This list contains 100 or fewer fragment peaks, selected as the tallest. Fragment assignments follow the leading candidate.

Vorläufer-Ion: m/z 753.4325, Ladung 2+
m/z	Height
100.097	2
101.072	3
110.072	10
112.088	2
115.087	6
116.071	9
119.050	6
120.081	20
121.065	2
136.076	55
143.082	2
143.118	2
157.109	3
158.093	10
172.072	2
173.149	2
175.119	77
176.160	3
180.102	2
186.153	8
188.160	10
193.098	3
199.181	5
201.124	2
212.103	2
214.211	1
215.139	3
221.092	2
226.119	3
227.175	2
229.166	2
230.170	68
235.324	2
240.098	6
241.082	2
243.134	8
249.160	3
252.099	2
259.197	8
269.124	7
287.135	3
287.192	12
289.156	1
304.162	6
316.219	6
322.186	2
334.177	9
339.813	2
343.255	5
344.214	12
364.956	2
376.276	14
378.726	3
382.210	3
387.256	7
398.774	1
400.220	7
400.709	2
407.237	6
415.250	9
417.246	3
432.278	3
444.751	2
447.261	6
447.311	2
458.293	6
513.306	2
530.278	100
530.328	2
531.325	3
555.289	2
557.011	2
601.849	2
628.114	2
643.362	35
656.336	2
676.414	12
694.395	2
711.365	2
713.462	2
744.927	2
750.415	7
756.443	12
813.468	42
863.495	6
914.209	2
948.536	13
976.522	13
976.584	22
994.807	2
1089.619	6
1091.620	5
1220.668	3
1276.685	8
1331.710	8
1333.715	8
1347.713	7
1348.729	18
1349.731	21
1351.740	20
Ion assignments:
530.278 b4
175.119 y1
230.170 whole tag
136.076 imm Y
813.468 b7
643.362 b5
976.584 y8
948.536 a8
976.522 b8
287.192 b1
756.443 b6
344.214 b2
158.093 y1-NH3
415.250 b3
334.177 int LGY
259.197 a1
243.134 int LE
387.256 a3
750.415 y6
400.220 y3-NH3
1089.619 b9
316.219 a2
304.162 y2
863.495 y7
447.261 int ILGY
199.181 int IL-CO
1091.620 y9
417.246 y3
287.135 y2-NH3
193.098 int GY-CO
215.139 int LE-CO
157.109 y1-H2O
112.088 imm R-NH3
227.175 int IL
530.328 y4
513.306 y4-NH3
221.092 int GY
Suggested sequence: (tmt)-GGADILGYILER
Posterior probability: 0.99
Mods: a TMT 6/10/11-plex tag on the N-terminus
Calculated monoisotopic mass: 1504.8452 Da
Precursor error: +3.5 ppm
Matched intensity: 66%
Protein match: Titin (Ttn, A2ASS6)
Taxon: Mus musculus
Termini: one end was not made by the enzyme

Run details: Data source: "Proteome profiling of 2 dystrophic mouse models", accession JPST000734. Taxon: Mus musculus. Recorded for this sample: strain: C57BL/6 background; material: tibialis anterior muscle; health: mixed: healthy and Duchenne muscular dystrophy models; time: 80 weeks of age; multiplexed genotypes: wild type, mdx, mdx52 (3 mice each); fraction: IEF fraction 38. The peptides come from proteins digested with trypsin. MS instrument: Q Exactive | fragmentation: HCD.